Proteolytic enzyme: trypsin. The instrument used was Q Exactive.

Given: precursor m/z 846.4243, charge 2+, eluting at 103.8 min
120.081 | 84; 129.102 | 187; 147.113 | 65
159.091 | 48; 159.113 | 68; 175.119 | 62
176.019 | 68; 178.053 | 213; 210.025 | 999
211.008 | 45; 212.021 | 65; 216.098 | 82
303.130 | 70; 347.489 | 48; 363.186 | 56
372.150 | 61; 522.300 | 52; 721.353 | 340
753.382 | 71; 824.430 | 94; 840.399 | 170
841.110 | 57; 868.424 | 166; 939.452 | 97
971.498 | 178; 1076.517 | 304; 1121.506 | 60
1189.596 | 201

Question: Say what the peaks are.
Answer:
- 147.113: y1
- 363.186: y3
- 721.353: y6
- 868.424: y7
- 939.452: y8
- 1076.517: y9
- 1189.596: y10
- 216.098: b2
- 303.130: b3
- 753.382: b7
- 824.430: b8
- 971.498: b9
- 129.102: y1-H2O
- 372.150: b4-H2O
- 120.081: imm F

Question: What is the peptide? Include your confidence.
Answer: SQSSILHAFPFNSEK
Match probability: 99%

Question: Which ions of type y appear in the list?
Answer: y1, y3, y6, y7, y8, y9 and y10.

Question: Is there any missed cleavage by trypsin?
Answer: Missed sites: 0.

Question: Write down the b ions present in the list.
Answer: b2, b3, b7, b8 and b9.